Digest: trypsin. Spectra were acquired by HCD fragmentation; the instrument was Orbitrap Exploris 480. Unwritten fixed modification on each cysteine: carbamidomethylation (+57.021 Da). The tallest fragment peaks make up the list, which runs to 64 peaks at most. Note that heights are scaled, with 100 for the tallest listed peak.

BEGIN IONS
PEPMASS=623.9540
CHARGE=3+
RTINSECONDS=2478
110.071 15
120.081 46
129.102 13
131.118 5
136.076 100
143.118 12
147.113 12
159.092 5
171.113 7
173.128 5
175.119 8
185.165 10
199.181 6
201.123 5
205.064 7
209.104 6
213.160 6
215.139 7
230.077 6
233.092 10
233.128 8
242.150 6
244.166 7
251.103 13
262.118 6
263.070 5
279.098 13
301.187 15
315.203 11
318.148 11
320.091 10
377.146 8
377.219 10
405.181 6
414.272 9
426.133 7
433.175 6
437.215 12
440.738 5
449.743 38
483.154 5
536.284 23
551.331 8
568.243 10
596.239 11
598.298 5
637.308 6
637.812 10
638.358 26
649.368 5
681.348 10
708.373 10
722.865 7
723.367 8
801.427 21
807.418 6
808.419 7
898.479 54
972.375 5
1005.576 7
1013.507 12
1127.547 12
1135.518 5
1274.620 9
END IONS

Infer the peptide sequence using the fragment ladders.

Precursor at m/z 623.9540 and 3+, hence neutral mass 1868.840 Da.

For the y series, read from the C-terminus and start from water plus a proton (19.018):
y1 147.113: +128.095 = K
y2 244.166: +97.053 = P
y3 301.187: +57.021 = G
y4 414.272: +113.085 = L/I
y5 551.331: +137.059 = H
y6 638.358: +87.027 = S
y7 801.427: +163.069 = Y
y8 898.479: +97.052 = P
y9 1013.507: +115.028 = D
y10 1127.547: +114.040 = N
y11 1274.620: +147.073 = F
Taking the last y ion from MH+ leaves 595.23 = residues left unassigned

Start at 1.007 (a proton) and follow the b series from the N-terminus:
b2 279.098: +278.091 = a gap that may be D + Y, or F + M, or M + M(+15.99) (this step gives no order)
b3 426.133: +147.035 = M(+15.99)
b4 483.154: +57.021 = G
b5 596.239: +113.085 = L/I
b? 972.375: +376.136 = residues left unassigned

What the steps support is (278.091 Da)M[Oxidation]GLFNDPYSHLGPK; they leave the rest open. Each L may be isoleucine.

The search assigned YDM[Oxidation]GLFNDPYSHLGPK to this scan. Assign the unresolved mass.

YD weighs 278.090, for the gap of 278.091.
The whole peptide comes to 1868.840 Da, against 1868.840 measured.

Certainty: 99%
Ions assigned:
110.071	imm(H)
120.081	imm(F)
129.102	y1-H2O
136.076	imm(Y)
143.118	internal-GL-CO
147.113	y1
171.113	internal-GL
205.064	internal-M[Oxidation]G
230.077	internal-ND
244.166	y2
251.103	a2
262.118	internal-FN
263.070	internal-DM[Oxidation]
279.098	b2
301.187	y3
318.148	internal-M[Oxidation]GL
320.091	internal-DM[Oxidation]G
377.146	internal-FND
414.272	y4
426.133	b3
433.175	internal-DM[Oxidation]GL
440.738	y8-H2O 2+
449.743	y8 2+
483.154	b4
551.331	y5
568.243	a5
596.239	b5
598.298	internal-PYSHL
637.812	y11 2+
638.358	y6
722.865	y13 2+
723.367	y13 2+ M+1
801.427	y7
898.479	y8
972.375	b8
1013.507	y9
1127.547	y10
1274.620	y11
Probable second peptide in the scan: HAVEVLGSDNILLCHATSTYPAK (4+), giving b2 209.104, y3 315.203, b4 437.215, b5 536.284, b6 649.368, y10 1135.518